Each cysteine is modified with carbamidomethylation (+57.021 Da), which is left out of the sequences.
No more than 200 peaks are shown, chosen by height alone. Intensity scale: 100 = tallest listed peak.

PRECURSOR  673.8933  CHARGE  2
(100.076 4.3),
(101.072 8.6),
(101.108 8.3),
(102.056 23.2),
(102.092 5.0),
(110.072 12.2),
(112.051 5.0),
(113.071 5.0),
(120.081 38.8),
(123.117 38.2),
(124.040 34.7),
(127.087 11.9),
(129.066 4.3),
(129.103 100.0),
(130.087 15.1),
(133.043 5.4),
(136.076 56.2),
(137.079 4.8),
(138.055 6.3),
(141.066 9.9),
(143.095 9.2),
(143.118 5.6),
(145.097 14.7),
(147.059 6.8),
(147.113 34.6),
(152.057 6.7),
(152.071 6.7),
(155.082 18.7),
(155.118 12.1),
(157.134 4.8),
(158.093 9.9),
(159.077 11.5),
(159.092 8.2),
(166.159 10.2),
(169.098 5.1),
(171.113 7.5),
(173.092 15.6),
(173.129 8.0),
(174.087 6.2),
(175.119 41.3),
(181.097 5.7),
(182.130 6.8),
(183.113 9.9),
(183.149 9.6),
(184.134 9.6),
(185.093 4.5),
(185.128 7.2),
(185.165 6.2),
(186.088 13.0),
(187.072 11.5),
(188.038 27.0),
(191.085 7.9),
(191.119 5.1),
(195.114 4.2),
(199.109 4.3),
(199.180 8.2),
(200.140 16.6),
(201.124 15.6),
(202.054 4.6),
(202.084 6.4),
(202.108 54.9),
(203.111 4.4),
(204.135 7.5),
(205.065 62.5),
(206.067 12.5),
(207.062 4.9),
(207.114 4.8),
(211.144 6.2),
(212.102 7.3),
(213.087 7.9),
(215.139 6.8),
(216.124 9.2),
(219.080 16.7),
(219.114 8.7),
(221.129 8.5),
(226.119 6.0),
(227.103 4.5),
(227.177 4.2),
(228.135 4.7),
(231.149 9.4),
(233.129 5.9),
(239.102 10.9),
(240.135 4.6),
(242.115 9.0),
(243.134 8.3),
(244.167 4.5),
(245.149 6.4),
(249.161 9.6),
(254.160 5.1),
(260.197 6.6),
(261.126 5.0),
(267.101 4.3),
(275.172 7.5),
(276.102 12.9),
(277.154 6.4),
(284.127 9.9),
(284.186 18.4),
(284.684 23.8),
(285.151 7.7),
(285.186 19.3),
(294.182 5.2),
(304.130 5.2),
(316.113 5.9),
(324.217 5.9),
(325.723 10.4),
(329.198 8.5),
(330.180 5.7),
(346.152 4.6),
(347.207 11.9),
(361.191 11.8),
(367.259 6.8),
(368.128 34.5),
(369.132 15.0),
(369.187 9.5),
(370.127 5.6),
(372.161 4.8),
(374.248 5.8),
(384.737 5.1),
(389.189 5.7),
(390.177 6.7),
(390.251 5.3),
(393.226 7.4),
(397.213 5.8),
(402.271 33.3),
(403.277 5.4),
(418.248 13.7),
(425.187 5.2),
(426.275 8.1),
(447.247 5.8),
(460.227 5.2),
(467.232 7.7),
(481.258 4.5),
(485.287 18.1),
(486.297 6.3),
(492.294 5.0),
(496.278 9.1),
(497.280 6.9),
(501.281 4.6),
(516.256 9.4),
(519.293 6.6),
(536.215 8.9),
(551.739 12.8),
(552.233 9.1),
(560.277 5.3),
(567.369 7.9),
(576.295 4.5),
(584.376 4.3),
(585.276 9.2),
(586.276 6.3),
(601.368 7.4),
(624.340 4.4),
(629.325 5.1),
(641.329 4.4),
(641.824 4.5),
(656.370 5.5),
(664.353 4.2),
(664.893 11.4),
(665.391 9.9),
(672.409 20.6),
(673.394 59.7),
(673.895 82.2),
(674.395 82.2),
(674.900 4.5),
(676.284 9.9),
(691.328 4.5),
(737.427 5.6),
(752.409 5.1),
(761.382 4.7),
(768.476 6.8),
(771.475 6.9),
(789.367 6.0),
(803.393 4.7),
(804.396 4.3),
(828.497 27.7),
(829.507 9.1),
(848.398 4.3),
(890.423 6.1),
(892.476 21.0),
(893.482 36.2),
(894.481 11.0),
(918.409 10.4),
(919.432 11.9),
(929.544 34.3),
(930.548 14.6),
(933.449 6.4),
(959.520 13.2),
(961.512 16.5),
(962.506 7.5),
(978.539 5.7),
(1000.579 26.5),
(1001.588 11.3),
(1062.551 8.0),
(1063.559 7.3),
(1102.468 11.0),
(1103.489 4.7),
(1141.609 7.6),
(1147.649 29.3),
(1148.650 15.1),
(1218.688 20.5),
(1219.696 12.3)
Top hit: KAFATGVAALLER
Match confidence: 99%
Bonds covered: 8 of 12
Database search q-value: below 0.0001
Protein: Chalcone Isomerase (CHI, D7FP06)
Protein positions: 220-232
Species: Ectocarpus siliculosus
Precursor neutral mass: 1345.772 Da
Order not shown by the fragments: V7-A8, A9-E12
Peak assignments:
673.895 precursor++
674.395 precursor++ 13C
175.119 y1
120.081 F immonium
929.544 y9
1147.649 y11
828.497 y8
1000.579 y10
102.056 E immonium
1218.688 y12
200.140 b2
1148.650 y11 13C
930.548 y9 13C
418.248 b4
1219.696 y12 13C
347.207 b3
664.893 precursor-H2O++
1001.588 y10 13C
665.391 precursor-H2O++ 13C
158.093 y1-NH3
183.113 b2-NH3
829.507 y8 13C
329.198 b3-H2O
101.108 a1
601.368 y5
771.475 y7
182.130 b2-H2O
519.293 b5
330.180 b3-NH3
390.251 a4
228.135 int(GVA)
501.281 b5-H2O
674.900 precursor++ 13C2

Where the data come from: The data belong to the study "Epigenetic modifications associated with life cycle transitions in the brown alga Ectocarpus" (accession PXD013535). The sample under study is from Ectocarpus siliculosus. Sample details: strain: Ec32; material: histones from isolated nuclei; extract: acid-extracted histones, SDS-PAGE gel band, protease digest. For digestion, trypsin was used. Which instrument and fragmentation? Q Exactive HF-X and HCD.